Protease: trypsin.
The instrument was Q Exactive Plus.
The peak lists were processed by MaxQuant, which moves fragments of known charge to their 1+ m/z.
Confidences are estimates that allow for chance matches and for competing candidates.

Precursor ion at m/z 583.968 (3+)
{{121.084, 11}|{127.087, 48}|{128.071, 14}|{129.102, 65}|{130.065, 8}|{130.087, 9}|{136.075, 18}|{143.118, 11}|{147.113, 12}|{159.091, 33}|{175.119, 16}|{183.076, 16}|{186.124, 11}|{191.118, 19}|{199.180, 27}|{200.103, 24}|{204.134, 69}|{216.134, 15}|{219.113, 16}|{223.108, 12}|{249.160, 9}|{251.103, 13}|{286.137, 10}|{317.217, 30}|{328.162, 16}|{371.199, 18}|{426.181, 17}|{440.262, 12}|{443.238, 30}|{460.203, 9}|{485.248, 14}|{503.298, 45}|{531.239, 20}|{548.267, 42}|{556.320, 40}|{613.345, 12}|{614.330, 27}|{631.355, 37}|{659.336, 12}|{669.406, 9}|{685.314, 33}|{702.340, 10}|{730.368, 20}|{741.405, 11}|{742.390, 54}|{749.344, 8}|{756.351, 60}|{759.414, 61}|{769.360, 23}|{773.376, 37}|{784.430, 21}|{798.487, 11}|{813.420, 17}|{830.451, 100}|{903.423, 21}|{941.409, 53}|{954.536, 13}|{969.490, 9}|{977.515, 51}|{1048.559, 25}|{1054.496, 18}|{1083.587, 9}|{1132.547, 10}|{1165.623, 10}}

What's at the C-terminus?
K (lysine).

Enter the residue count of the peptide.
Length: 15 residues.

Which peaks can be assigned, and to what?
147.113 -> y1, 204.134 -> y2, 317.217 -> y3, 503.298 -> y4, 631.355 -> y5, 759.414 -> y6, 830.451 -> y7, 977.515 -> y8, 1048.559 -> y9, 216.134 -> b2, 460.203 -> b4, 531.239 -> b5, 702.340 -> b6, 773.376 -> b7, 129.102 -> y1-H2O, 130.087 -> y1-NH3, 186.124 -> y2-H2O, 614.330 -> y5-NH3, 742.390 -> y6-NH3, 813.420 -> y7-NH3, 685.314 -> b6-NH3, 756.351 -> b7-NH3, 903.423 -> b8-NH3, 191.118 -> int AF-CO, 200.103 -> int AQ, 219.113 -> int AF, 328.162 -> int AQQ, 485.248 -> int QWLG, 159.091 -> W immonium

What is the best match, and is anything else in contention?
SKEDAK[Carbamyl]AFAQQWLGK, probability 90%

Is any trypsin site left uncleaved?
Yes: after K2 (1 in all).

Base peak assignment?
The ion observed at m/z 830.451 is y7. It represents the last 7 residues (AQQWLGK), charge 1+.

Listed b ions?
b2, b4, b5, b6 and b7.